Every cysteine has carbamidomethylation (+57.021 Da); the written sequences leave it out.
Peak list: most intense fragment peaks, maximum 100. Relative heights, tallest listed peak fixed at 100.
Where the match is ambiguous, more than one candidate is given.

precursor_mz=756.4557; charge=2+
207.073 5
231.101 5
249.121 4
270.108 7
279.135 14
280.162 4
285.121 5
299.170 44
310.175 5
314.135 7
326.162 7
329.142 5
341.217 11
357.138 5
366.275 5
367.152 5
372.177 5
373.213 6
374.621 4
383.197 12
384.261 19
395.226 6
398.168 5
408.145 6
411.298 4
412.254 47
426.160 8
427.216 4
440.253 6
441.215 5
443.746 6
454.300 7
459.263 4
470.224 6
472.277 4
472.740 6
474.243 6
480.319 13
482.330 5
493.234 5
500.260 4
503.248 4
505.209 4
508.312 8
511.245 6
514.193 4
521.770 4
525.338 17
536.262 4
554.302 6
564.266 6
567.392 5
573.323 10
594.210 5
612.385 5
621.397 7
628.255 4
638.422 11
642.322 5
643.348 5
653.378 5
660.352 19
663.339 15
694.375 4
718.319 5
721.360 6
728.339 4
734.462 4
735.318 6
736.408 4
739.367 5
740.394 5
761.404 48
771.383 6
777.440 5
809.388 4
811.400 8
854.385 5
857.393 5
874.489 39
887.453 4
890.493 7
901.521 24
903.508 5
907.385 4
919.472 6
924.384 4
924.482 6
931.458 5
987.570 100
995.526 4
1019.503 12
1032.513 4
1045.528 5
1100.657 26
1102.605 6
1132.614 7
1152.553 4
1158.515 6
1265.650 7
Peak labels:
573.32: y5
660.35: y6
761.40: y7
874.49: y8
987.57: y9
1100.66: y10
299.17: b3
412.25: b4
525.34: b5
638.42: b6
395.23: b4-NH3
508.31: b5-NH3
621.40: b6-NH3
384.26: a4
314.14: internal SPE
341.22: internal LNL
427.22: internal SPEL
454.30: internal LNLI
Putative peptide: ALNLILLTSPELSK
Match confidence: secure, 99%
Other candidates: none found
Mods: none
Error: -0.1 ppm
Intensity explained: 48%
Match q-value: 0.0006
Measured neutral mass: 1510.897 Da
Residues whose order the peaks leave open: A1-N3, P10-K14

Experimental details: The biological material was derived from Arabidopsis thaliana. Conditions of this sample: extract: IgG bead affinity purification, in-gel tryptic digest. Proteolytic enzyme: trypsin. MS instrument: maXis.